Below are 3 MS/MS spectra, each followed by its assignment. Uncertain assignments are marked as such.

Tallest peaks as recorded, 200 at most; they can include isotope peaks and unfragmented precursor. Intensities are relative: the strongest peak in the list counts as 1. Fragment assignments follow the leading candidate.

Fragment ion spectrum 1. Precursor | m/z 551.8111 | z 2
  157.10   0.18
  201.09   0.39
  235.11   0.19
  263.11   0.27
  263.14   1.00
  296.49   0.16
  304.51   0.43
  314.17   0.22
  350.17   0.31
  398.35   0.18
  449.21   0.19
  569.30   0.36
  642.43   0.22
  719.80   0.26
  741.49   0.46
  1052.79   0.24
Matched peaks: y2+ +PF 263.14 | y3+ +S 350.17 | b2+ +AE 201.09 | b3+ +L 314.17
Plausible peptides:
  AELVQLVSPF, probability 80%

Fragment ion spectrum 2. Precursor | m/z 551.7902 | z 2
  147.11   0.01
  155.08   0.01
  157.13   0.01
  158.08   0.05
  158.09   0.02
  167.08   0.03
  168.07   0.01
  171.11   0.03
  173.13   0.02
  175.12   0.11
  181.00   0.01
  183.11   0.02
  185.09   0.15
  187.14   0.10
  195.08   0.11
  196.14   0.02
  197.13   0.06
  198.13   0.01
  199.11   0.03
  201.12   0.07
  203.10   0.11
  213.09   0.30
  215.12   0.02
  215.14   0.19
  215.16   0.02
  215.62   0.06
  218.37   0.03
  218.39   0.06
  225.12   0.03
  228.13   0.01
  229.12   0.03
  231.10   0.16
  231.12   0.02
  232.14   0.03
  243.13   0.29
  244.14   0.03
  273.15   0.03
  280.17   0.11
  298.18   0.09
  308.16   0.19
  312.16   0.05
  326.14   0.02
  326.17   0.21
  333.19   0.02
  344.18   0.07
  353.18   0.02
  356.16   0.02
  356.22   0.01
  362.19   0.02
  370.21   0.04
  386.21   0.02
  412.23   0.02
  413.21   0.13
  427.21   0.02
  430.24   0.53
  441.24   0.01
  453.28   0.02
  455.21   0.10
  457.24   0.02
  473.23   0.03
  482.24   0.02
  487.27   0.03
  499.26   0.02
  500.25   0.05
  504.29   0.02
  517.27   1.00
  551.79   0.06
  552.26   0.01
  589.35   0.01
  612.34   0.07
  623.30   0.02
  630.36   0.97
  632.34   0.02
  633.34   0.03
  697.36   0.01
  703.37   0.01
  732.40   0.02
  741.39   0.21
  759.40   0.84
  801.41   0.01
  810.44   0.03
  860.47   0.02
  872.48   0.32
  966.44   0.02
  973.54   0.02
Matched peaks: y1+ +R 175.12 | y2+ +G 232.14 | y3+ +T 333.19 | y4+ +P 430.24 | y5+ +S 517.27 | y6+ +L 630.36 | y7+ +E 759.40 | y8+ +I 872.48 | y9+ +T 973.54 | y9++ 487.27 | b2+ +ET 231.10 | b3+ +I 344.18 | b4+ +E 473.23 | y1-NH3+ 158.09 | y2-NH3+ 215.12 | y4-H2O+ 412.23 | y4-NH3+ 413.21 | y5-H2O+ 499.26 | y5-NH3+ 500.25 | y6-H2O+ 612.34 | y7-H2O+ 741.39 | b2-H2O+ 213.09 | b3-H2O+ 326.17 | b4-H2O+ 455.21 | a2+ 203.10 | prec++ 551.79 | int. SP-H2O 167.08 | int. PT-CO 171.11 | int. LS-CO 173.13 | int. LS-H2O 183.11 | int. SP 185.09 | int. TI-CO 187.14 | int. TI-H2O 197.13 | int. PT 199.11 | int. LS 201.12 | int. TI 215.14 | int. IE-H2O 225.12 | int. IE 243.13 | int. LSP-H2O 280.17 | int. LSP 298.18 | int. IEL 356.22 | int. TI-H2O 13C 198.13 | int. IE 13C 244.14
Plausible peptides:
  ETIELSPTGR, probability 99%

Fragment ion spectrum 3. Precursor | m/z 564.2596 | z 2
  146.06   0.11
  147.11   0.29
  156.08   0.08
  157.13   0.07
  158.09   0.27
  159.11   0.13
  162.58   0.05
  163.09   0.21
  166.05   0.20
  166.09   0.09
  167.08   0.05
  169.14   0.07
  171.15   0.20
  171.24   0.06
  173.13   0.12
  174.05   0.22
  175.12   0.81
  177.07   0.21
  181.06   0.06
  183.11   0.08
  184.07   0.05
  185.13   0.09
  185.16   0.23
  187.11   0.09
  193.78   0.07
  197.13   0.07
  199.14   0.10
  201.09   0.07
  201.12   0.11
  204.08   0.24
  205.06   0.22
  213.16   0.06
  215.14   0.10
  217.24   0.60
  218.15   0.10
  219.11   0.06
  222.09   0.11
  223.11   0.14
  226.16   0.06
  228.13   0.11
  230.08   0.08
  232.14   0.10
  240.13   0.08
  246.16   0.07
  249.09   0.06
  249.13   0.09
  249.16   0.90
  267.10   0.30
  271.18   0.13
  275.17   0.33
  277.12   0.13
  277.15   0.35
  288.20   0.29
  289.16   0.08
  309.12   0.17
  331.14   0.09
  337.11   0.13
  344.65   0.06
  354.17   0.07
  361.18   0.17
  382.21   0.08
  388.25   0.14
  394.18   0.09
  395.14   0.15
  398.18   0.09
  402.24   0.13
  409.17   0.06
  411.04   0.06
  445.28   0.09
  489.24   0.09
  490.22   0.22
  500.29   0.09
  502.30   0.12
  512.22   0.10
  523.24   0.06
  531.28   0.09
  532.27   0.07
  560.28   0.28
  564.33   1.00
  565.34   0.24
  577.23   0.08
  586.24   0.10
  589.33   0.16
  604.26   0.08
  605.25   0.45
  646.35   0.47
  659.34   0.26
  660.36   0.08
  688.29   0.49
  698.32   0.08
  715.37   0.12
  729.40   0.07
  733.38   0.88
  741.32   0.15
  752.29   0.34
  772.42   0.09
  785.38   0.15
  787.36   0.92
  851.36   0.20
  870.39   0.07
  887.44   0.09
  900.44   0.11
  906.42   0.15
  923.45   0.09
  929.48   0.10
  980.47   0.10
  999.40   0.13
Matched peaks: y1+ +K 147.11 | y2+ +A 218.15 | y3+ +G 275.17 | y4+ +L 388.25 | y5+ +G 445.28 | y6+ +G 502.30 | y7+ +S 589.33 | y8+ +G 646.35 | y9+ +S 733.38 | y10+ +W(+3.99) 923.45 | y11+ +G 980.47 | b2+ +M(+15.99)G 205.06 | b3+ +W(+3.99) 395.14 | y2-NH3+ 201.12 | y9-H2O+ 715.37 | y10-NH3+ 906.42 | b3-CH4SO+ 331.14 | a2+ 177.07 | int. GGL 228.13
Plausible peptides:
  M(+15.99)GW(+3.99)SGSGGLGAK, probability 90%

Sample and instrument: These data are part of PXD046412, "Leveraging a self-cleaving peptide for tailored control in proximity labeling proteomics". Sample organism: Homo sapiens. Proteolysis was carried out with trypsin. For these measurements the instrument was Q Exactive HF. Fragment peaks have been charge-reduced to 1+ wherever their charge could be determined.